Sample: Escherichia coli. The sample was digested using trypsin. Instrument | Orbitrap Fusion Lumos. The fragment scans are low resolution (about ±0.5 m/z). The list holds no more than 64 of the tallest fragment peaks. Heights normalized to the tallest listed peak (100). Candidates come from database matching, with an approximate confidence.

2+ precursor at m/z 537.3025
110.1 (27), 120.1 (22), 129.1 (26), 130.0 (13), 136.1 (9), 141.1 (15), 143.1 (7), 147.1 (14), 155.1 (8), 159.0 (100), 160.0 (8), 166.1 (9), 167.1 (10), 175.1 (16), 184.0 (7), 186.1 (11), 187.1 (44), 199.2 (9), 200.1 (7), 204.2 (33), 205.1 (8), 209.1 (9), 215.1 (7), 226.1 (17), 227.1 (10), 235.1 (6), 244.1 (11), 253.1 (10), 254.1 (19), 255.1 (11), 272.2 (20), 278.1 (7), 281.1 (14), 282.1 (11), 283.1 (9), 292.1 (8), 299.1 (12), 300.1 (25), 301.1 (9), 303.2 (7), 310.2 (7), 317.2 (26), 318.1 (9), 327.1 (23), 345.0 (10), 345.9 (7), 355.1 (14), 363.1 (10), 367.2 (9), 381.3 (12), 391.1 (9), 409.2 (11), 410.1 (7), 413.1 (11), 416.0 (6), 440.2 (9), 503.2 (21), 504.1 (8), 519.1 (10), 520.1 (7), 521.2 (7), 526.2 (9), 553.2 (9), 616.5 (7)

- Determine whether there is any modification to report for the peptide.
  Modifications to report: none.

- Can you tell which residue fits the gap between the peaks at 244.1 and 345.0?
  The peaks are 100.9 apart, matching threonine (T) with residue mass 101.0.

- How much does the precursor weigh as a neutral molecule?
  1072.590 Da, i.e. (m/z − 1.00728) × 2.

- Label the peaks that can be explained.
  y1 +K 147.1
y2 +G 204.2
y3 +L 317.2
y4 +W 503.2
y5 +L 616.5
b2 +DA 187.1
b3 +G 244.1
b4 +T 345.0
y1-H2O 129.1
y2-H2O 186.1
b3-H2O 226.1
b4-H2O 327.1
b5-H2O 440.2
y4 isotope 504.1

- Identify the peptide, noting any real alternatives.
  DAGTLLWLGK, 0.99

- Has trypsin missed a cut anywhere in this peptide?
  The peptide contains none.

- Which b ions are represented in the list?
  b2, b3 and b4.

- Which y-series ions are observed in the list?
  y1, y2, y3, y4 and y5.